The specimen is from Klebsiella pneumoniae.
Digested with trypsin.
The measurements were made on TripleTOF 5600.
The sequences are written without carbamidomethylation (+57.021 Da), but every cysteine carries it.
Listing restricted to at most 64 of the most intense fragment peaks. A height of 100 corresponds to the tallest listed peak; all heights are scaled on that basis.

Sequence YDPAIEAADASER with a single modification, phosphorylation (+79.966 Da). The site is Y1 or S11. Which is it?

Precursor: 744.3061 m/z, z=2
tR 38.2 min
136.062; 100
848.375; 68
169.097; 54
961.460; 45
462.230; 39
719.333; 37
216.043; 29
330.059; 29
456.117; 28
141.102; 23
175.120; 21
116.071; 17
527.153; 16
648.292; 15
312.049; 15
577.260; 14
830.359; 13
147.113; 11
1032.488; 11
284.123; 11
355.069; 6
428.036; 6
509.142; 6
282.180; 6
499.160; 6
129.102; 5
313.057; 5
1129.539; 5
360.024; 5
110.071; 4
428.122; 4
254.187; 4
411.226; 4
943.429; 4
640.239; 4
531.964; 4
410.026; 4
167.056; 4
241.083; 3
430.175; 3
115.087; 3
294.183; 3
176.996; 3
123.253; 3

y4 at 462.230, y8 at 848.375 and y9 at 961.460 can be matched with the modification on Y1, but not with it on S11. Site = Y1; peptide = Y[+79.9663]DPAIEAADASER.

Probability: 0.99
Matched peaks:
141.102: int PA-CO
169.097: int PA
175.120: y1
216.043: a1
282.180: int PAI
284.123: int DPA
411.226: int PAIE
428.122: a3
456.117: b3
462.230: y4
499.160: a4
509.142: b4-H2O
527.153: b4
577.260: y5
640.239: b5
648.292: y6
719.333: y7
830.359: y8-H2O
848.375: y8
961.460: y9
1032.488: y10
1129.539: y11